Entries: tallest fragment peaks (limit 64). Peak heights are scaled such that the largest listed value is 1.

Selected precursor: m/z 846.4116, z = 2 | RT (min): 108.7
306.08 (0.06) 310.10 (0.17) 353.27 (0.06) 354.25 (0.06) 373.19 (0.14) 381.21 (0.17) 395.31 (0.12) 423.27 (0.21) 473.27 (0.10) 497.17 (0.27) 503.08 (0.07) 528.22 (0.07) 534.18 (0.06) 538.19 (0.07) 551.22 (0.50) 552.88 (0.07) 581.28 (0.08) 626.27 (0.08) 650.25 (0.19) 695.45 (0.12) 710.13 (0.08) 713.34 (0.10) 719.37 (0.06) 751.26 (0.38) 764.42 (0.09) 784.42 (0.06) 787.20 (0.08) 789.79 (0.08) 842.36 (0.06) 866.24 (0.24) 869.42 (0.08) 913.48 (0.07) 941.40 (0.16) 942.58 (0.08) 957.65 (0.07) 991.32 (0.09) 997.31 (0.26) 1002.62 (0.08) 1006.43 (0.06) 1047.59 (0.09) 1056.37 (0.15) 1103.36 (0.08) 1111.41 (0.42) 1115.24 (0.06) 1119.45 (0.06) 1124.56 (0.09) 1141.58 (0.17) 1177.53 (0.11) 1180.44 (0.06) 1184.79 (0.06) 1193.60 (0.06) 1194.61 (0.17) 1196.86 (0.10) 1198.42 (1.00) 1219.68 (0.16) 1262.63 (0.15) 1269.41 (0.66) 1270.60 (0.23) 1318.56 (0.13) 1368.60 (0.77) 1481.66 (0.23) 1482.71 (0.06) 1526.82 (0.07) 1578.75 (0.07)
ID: IPIVASNMDTVC[Carbamidomethyl]EDK (high)
Mods: carbamidomethylation on C12; Share of listed intensity explained: 65%; Protein: GMP reductase (GMPR, E9BDA8); Position in protein: 48-62; Observed mass: 1690.809 Da; Residues the ladder does not order: C12-K15
Explained peaks: 306.08 b3-18; 373.19 y3-18; 395.31 a4; 423.27 b4; 534.18 y4-17; 551.22 y4; 581.28 b6; 626.27 y11-18^2+; 650.25 y5; 695.45 b7; 751.26 y6; 789.79 y14^2+; 866.24 y7; 913.48 a9; 941.40 b9; 942.58 b9 iso1; 997.31 y8; 1111.41 y9; 1124.56 b11-17; 1141.58 b11; 1180.44 y10-18; 1198.42 y10; 1269.41 y11; 1270.60 y11 iso1; 1368.60 y12; 1481.66 y13; 1482.71 y13 iso1; 1578.75 y14

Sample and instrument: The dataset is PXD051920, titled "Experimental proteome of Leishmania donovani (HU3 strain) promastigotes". Source organism: Leishmania donovani. Protease used: trypsin. Measurements were performed with LTQ Orbitrap Velos as the instrument. Fragment tolerance: 0.5 m/z.